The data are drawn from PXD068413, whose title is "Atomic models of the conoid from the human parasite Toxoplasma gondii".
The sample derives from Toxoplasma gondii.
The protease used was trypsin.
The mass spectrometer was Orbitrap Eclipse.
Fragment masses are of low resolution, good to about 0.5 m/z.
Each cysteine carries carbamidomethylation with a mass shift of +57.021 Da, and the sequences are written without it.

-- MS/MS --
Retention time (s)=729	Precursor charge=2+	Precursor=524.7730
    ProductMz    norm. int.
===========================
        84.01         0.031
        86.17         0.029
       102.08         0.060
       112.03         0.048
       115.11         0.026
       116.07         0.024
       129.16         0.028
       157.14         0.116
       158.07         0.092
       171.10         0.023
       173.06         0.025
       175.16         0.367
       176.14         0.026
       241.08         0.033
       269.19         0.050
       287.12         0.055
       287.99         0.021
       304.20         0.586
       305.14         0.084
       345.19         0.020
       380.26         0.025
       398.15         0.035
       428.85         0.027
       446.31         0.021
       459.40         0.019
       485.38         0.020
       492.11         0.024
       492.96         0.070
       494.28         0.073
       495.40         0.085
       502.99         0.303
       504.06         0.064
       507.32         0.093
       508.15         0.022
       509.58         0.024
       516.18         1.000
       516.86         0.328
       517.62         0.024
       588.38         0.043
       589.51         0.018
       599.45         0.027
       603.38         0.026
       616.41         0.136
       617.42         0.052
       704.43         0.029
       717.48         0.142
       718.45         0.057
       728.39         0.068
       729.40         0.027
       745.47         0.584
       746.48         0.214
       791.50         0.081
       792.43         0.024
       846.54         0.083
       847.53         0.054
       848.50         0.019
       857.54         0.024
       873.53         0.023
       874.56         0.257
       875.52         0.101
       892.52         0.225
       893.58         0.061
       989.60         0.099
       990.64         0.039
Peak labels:
- 516.18: precursor-H2O 2+
- 304.20: y2
- 745.47: b7
- 175.16: y1
- 874.56: b8
- 892.52: y8
- 746.48: b7 isotope
- 717.48: a7
- 616.41: b6
- 157.14: y1-H2O
- 846.54: a8
- 791.50: y7
- 728.39: b7-NH3
- 893.58: y8 isotope
- 287.12: y2-NH3
- 617.42: b6 isotope
- 588.38: a6
- 86.17: immonium L/I
- 704.43: y6
- 129.16: a1
- 599.45: b6-NH3
- 729.40: b7-NH3 isotope
- 603.38: y5
- 857.54: b8-NH3
- 792.43: y7 isotope
- 446.31: b4
- 485.38: b5-H2O
- 345.19: b3
Match: RTSTGLEER
P(correct): 0.99
Modified residues: none | Calculated monoisotopic mass: 1047.5309 Da | Precursor error: +0.5 ppm | Protein: Uncharacterized protein (TGME49_225020, S8G5Q1) | Position in protein: 136-144 | Measured neutral mass: 1047.531 Da